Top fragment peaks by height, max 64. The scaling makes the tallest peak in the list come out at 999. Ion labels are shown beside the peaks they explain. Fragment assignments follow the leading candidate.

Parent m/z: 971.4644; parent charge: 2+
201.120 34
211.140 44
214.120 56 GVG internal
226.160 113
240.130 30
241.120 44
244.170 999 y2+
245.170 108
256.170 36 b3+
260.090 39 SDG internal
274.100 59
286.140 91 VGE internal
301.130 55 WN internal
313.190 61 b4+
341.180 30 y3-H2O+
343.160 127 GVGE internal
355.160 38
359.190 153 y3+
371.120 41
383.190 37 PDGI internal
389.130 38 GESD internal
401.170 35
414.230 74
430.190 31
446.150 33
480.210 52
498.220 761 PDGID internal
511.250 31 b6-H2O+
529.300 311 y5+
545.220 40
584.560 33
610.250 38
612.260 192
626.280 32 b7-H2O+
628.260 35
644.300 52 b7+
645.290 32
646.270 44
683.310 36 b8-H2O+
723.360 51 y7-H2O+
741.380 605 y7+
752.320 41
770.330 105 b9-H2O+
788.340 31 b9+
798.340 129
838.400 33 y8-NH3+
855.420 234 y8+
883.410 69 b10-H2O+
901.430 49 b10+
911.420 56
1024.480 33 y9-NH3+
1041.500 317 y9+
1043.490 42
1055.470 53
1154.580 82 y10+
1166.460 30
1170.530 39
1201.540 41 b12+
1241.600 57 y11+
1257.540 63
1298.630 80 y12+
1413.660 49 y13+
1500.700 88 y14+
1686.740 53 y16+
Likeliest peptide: VGVGESDGSIWNPDGIDPK 99%
Elemental formula: C84H128N22O31 | Precursor error: +1.4 ppm | Intensity explained: 75% | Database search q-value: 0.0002 | From protein: Glutamate dehydrogenase 1, mitochondrial (Glud1, P10860) | Location: 328-346 | Species: Rattus norvegicus | Order taken from the database: V1-V3, P13-D14, G15-I16, P18-K19

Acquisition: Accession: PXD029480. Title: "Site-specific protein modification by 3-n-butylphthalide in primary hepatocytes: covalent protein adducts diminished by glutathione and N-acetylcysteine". Organism of origin: Rattus norvegicus. Proteins were cut into peptides with trypsin. Source instrument: Q Exactive HF-X.